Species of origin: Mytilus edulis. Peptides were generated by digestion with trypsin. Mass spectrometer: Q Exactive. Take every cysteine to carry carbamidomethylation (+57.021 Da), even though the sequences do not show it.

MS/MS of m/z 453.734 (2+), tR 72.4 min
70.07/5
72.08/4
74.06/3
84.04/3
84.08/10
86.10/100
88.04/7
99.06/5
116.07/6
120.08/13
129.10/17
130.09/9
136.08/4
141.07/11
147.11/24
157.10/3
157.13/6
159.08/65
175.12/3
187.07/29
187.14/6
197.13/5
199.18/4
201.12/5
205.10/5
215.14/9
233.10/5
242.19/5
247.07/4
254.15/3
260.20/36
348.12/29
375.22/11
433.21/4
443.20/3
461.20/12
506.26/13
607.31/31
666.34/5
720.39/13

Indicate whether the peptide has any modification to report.
No, nothing to report.

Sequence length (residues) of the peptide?
It contains 8 residues.

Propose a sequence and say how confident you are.
DALTMDIK - high, 99%

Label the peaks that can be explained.
y1 147.11, y2 260.20, y3 375.22, y4 506.26, y5 607.31, y6 720.39, b2 187.07, y1-H2O 129.10, y1-NH3 130.09, y2-H2O 242.19, a1 88.04, a2 159.08, int LT-CO 187.14, int LT-H2O 197.13, int TM-CO 205.10, int LT 215.14, int TM 233.10, int MD 247.07, int TMD 348.12, int LTMD 461.20, T immonium 74.06, K-NH3 immonium 84.08, L/I immonium 86.10

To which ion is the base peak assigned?
m/z: 86.10 | Ion: L/I immonium | Description: the immonium ion of leucine or isoleucine

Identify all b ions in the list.
b2.